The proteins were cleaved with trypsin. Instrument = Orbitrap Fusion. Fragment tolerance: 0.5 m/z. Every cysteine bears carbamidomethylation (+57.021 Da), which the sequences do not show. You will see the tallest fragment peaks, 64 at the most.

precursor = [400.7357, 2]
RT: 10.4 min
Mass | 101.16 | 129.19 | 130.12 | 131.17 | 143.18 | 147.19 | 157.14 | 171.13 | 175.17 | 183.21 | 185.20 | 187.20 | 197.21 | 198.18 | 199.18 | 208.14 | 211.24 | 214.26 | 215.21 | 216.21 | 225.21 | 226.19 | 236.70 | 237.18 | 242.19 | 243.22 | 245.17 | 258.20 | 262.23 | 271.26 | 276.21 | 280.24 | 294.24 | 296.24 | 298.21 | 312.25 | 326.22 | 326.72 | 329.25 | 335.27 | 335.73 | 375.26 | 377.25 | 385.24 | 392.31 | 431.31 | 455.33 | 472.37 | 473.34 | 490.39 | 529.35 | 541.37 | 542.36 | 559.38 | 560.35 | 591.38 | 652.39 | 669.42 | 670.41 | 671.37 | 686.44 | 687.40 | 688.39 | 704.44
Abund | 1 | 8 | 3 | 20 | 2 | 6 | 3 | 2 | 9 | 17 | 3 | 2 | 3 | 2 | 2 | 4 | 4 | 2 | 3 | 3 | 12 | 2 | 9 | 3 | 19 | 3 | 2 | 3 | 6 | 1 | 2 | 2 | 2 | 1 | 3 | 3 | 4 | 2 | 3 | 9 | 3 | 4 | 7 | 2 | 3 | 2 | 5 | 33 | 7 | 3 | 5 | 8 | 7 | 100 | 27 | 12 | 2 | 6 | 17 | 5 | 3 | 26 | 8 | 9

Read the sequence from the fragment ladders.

Precursor record: m/z 400.7357 | charge 2+ | neutral mass 799.457 Da.

y ladder, read from the C-terminal end, beginning with water plus a proton (19.018):
y1 175.17: +156.15 = R
y2 262.23: +87.06 = S
y3 375.26: +113.03 = L/I
y4 472.37: +97.11 = P
y5 559.38: +87.01 = S
y6 687.40: +128.02 = K/Q
The last y ion falls 113.06 short of MH+, which corresponds to L/I

b ions: N-terminus first, starting mass one proton (1.007):
b2 242.19: +241.18 = perhaps K/Q + L/I (order unknown)
b3 329.25: +87.06 = S

Match: IQSPLSR, calculated mass 799.455 Da. Caveat: nothing in these steps tells L from I or K from Q.

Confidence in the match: very strong, 99%
Peak identities: 157.14 = y1-H2O, 175.17 = y1, 214.26 = a2, 225.21 = b2-NH3, 236.70 = y4^2, 242.19 = b2, 245.17 = y2-NH3, 262.23 = y2, 312.25 = b3-NH3, 329.25 = b3, 335.27 = y6-H2O^2, 375.26 = y3, 455.33 = y4-NH3, 472.37 = y4, 473.34 = y4 isotope, 541.37 = y5-H2O, 559.38 = y5, 560.35 = y5 isotope, 669.42 = y6-H2O, 670.41 = y6-NH3, 671.37 = y6-NH3 isotope, 687.40 = y6, 688.39 = y6 isotope